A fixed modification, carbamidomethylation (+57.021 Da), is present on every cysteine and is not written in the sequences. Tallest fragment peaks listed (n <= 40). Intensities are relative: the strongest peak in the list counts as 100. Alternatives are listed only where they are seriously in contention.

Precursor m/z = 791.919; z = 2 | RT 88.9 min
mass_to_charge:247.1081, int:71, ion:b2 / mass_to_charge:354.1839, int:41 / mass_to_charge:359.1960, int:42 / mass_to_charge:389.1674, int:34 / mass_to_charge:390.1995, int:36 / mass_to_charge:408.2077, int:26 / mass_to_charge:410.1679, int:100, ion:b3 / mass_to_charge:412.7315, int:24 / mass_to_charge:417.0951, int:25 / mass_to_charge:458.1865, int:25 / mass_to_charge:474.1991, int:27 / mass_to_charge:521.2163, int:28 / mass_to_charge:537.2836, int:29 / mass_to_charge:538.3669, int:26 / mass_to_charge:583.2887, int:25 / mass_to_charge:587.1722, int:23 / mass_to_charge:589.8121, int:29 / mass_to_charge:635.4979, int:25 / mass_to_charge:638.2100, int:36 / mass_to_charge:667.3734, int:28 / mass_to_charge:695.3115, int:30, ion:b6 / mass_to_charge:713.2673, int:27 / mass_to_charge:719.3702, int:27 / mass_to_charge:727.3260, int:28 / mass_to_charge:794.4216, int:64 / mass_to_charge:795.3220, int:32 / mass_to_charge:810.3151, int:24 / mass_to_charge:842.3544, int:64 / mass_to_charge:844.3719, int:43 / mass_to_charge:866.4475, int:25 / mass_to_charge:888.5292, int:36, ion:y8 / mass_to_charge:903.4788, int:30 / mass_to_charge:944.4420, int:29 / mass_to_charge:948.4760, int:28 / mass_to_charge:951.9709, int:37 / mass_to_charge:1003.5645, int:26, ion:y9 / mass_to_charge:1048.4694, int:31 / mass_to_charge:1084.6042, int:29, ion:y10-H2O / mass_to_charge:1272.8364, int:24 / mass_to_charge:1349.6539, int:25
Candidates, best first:
* [Delta:H(2)C(2)]-YGYAVDSLLEVLSK | 0.35

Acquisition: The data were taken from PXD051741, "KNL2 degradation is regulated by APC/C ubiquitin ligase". This one is from Arabidopsis thaliana. Experimental condition: extract: IgG bead affinity purification, in-gel tryptic digest. Digestion was done with trypsin. Measurements were performed with maXis as the instrument.